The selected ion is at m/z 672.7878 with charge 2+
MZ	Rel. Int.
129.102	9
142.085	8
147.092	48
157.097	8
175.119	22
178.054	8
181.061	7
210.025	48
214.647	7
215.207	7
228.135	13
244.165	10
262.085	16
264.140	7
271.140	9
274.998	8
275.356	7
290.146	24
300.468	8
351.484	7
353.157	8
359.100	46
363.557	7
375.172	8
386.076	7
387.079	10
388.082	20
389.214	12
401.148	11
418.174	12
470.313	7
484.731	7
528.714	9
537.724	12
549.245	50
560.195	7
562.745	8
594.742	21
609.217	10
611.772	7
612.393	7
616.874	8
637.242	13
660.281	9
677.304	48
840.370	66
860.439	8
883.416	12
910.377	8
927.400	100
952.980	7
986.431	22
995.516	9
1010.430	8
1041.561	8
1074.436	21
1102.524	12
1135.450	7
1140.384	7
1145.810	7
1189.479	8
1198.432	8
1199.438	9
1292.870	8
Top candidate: [Carbamyl]-LNM[Oxidation]SYQC[Carbamidomethyl]VDR
Confidence: strong
Modified residues: carbamylation on the N-terminus, oxidation on M3 and carbamidomethylation on C7
Calculated monoisotopic mass: 1343.5598 Da
Explained intensity: 49%
Bonds covered: 9 of 9
Source protein: Acetate--CoA ligase (acs, A0A916NZ73)
Species: Dehalococcoides mccartyi
Peak labels: y1 = 175.12; y2 = 290.15; y3 = 389.21; y4 = 549.25; y5 = 677.30; y6 = 840.37; y7 = 927.40; y8 = 1074.44; y8++ = 537.72; y9++ = 594.74; b1 = 157.10; b2 = 271.14; b3 = 418.17; y5-NH3 = 660.28; y7-NH3 = 910.38; y8-CH4SO = 1010.43; y8-H2O++ = 528.71; y9-CH4SO++ = 562.75; b3-NH3 = 401.15; a1 = 129.10; int(NM[Oxidation]) = 262.09

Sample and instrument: Taxon: Dehalococcoides mccartyi CBDB1. Recorded for this sample: strain: CBDB1; material: cells; medium: carbonate-buffered synthetic medium with acetate, hydrogen and 1,2,3-trichlorobenzene. Proteolytic enzyme: trypsin.